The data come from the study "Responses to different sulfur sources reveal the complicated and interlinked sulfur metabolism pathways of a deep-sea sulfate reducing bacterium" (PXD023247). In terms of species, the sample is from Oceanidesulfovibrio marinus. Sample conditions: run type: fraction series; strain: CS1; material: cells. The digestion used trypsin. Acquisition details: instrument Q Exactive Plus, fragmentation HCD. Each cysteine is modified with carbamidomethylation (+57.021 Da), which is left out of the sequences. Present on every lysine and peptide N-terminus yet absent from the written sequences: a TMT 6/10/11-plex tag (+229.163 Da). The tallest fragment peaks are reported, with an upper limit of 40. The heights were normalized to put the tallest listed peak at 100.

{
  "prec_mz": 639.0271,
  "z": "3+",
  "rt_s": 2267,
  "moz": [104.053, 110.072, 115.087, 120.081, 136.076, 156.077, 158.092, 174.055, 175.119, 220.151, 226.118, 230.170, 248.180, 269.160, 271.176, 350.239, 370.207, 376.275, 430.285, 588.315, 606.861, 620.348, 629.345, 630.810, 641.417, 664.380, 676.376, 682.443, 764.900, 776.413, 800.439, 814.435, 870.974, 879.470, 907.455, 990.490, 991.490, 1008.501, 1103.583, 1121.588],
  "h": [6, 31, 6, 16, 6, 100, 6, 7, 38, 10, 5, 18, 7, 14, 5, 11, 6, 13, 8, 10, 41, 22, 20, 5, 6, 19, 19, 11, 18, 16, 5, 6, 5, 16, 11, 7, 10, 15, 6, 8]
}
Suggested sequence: SLLRPQAEDAW(diox)VLR, 90%
Mods: dioxidation on W11; Error: +3.6 ppm; Explained intensity: 32%; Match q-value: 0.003; Stretches of unproven order: S1-L2, L3-R4, P5-Q6, A7-D9, A10-W11
Annotated peaks: [(158.092, "y(1)-NH3"), (175.119, "y(1)"), (230.170, "intact tag"), (271.176, "y(2)-NH3"), (350.239, "b(4)²⁺"), (430.285, "b(2)"), (588.315, "y(4)-NH3"), (620.348, "b(9)²⁺"), (676.376, "y(5)"), (682.443, "b(4)-NH3"), (764.900, "b(11)²⁺"), (814.435, "b(12)²⁺"), (870.974, "b(13)²⁺"), (991.490, "y(8)")]